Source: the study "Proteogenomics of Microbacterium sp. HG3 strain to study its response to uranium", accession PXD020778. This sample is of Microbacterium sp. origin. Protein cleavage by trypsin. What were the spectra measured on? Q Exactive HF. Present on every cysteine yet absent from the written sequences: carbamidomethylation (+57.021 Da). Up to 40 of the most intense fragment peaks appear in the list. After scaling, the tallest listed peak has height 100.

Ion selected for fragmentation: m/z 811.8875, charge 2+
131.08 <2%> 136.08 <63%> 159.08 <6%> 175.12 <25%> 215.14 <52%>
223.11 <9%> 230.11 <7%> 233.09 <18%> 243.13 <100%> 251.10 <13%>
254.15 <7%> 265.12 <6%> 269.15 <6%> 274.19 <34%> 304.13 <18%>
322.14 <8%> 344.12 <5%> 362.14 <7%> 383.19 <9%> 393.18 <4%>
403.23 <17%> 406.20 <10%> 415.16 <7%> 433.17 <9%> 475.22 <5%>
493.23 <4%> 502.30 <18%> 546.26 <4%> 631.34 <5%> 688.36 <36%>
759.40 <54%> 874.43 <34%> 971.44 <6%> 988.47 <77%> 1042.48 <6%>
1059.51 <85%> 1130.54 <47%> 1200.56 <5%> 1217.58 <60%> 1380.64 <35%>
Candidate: LEYSAANDAGEVEVR
Est. probability: 0.99
Molecular formula: C68H107N19O27; Calculated monoisotopic mass: 1621.7584 Da; Observed mass: 1621.760 Da; Order taken from the database: L1-E2
Fragment matches:
131.08 <2%> [int(SA-CO)] 136.08 <63%> [immonium Y] 159.08 <6%> [int(SA)] 175.12 <25%> [y1] 215.14 <52%> [a2]
223.11 <9%> [int(YS-CO)] 230.11 <7%> [int(SAA)] 233.09 <18%> [int(YS-H2O)] 243.13 <100%> [b2] 251.10 <13%> [int(YS)]
254.15 <7%> [n/a] 265.12 <6%> [n/a] 269.15 <6%> [n/a] 274.19 <34%> [y2] 304.13 <18%> [int(YSA-H2O)]
322.14 <8%> [int(YSA)] 344.12 <5%> [n/a] 362.14 <7%> [n/a] 383.19 <9%> [n/a] 393.18 <4%> [int(YSAA)]
403.23 <17%> [y3] 406.20 <10%> [n/a] 415.16 <7%> [n/a] 433.17 <9%> [n/a] 475.22 <5%> [b4-H2O]
493.23 <4%> [b4] 502.30 <18%> [y4] 546.26 <4%> [b5-H2O] 631.34 <5%> [y5] 688.36 <36%> [y6]
759.40 <54%> [y7] 874.43 <34%> [y8] 971.44 <6%> [y9-NH3] 988.47 <77%> [y9] 1042.48 <6%> [y10-NH3]
1059.51 <85%> [y10] 1130.54 <47%> [y11] 1200.56 <5%> [y12-NH3] 1217.58 <60%> [y12] 1380.64 <35%> [y13]